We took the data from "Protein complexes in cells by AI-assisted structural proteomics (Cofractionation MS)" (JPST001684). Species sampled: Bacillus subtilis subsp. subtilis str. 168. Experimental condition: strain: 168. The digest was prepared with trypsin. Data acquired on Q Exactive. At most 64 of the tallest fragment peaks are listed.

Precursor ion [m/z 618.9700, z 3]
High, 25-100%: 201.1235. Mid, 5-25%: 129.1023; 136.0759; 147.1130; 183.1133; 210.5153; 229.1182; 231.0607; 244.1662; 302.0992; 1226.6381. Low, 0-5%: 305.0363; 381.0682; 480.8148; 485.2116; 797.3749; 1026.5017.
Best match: DLDDAVTVTKLDDGSYK
Confidence: good, 90%
Not ruled out: none close
Formula: C79H127N19O32
Calculated monoisotopic mass: 1853.8895 Da
Explained intensity: 78%
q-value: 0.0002
Protein match: Ribonuclease R (rnr, O32231)
Peaks accounted for:
y1-H2O	129.1023
imm(Y)	136.0759
y1	147.1130
a2	201.1235
b2	229.1182
internal-DD	231.0607
internal-DDA	302.0992
y7	797.3749
y9	1026.5017
y11	1226.6381